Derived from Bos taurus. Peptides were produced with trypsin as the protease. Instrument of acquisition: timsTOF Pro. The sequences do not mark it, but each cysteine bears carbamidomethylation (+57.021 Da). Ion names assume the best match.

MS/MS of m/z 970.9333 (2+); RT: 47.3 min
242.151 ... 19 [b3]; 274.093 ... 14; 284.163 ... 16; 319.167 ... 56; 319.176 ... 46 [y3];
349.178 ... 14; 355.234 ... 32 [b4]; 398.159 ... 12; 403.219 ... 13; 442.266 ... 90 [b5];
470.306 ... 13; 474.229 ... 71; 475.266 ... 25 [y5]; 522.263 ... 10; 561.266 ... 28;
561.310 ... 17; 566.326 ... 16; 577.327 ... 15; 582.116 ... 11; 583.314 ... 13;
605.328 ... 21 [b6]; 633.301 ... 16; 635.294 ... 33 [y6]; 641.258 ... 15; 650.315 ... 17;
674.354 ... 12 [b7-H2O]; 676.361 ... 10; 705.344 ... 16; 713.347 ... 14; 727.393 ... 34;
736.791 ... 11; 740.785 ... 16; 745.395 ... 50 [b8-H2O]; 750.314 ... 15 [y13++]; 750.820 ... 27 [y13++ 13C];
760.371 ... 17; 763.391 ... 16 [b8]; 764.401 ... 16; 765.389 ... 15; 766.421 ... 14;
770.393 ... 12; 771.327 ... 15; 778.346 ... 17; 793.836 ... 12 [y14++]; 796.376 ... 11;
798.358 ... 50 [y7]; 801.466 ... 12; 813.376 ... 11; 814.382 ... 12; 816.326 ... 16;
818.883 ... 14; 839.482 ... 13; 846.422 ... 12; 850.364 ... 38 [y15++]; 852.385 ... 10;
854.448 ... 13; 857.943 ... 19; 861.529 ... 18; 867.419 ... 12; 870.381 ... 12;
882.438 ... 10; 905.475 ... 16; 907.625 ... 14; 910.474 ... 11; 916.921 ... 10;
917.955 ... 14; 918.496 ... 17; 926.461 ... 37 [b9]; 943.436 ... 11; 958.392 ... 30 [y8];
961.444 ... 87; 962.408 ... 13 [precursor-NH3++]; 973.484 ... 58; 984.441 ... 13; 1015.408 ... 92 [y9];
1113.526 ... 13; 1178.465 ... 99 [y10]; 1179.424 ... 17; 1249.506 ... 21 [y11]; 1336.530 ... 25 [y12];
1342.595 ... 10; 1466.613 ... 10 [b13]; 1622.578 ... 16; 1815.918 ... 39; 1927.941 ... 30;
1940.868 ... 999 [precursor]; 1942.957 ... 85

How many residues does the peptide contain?
Number of residues: 18.

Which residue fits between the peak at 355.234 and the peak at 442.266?
With a residue mass of 87.032, serine (S) matches the gap of 87.032.

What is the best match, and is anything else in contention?
GALLSYSAYGCYCGVSGR - very high, 99%

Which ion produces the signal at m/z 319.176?
m/z 319.176 = y3; the last 3 residues (SGR), charge 1+.

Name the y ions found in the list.
y3, y5, y6, y7, y8, y9, y10, y11, y12, y13, y14 and y15.

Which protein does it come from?
Phospholipase A2 (PLA2G2A, Q0IIC8), residues 36 to 53.

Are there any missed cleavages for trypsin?
None present.